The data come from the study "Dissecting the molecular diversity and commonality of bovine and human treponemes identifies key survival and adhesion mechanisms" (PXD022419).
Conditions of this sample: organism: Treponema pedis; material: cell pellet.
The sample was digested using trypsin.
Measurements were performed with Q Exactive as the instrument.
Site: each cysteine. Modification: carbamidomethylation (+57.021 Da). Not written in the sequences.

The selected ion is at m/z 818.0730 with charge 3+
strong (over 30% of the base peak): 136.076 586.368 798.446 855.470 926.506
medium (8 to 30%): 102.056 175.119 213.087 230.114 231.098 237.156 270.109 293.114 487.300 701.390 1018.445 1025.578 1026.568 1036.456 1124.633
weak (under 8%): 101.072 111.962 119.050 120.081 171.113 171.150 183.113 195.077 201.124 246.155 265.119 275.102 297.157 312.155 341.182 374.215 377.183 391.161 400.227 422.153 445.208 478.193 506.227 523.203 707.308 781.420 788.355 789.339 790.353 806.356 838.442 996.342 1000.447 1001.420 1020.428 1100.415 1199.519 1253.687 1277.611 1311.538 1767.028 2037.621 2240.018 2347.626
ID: TQFENSVTEYEVVAGPDVLQAR, probability 0.99
Formula: C107H166N28O38 | Mass error: +2.2 ppm | Explained intensity: 89% | Measured neutral mass: 2451.197 Da
Interpreted peaks: 101.072 immonium Q | 102.056 immonium E | 120.081 immonium F | 136.076 immonium Y | 171.113 VA internal | 175.119 y1+ | 183.113 VT-H2O internal | 201.124 VT internal | 213.087 b2-NH3+ | 230.114 b2+ | 231.098 TE internal | 246.155 y2+ | 265.119 EY-CO internal | 270.109 GPD internal | 275.102 EY-H2O internal | 293.114 EY internal | 312.155 PDV internal | 374.215 y3+ | 377.183 b3+ | 391.161 FEN internal | 478.193 FENS internal | 487.300 y4+ | 506.227 b4+ | 523.203 TEYE internal | 586.368 y5+ | 701.390 y6+ | 707.308 b6+ | 781.420 y7-NH3+ | 788.355 b7-H2O+ | 789.339 b7-NH3+ | 798.446 y7+ | 806.356 b7+ | 838.442 y8-NH3+ | 855.470 y8+ | 926.506 y9+ | 1018.445 b9-H2O+ | 1025.578 y10+ | 1036.456 b9+ | 1124.633 y11+ | 1199.519 b10+ | 1253.687 y12+ | 1311.538 b11-NH3+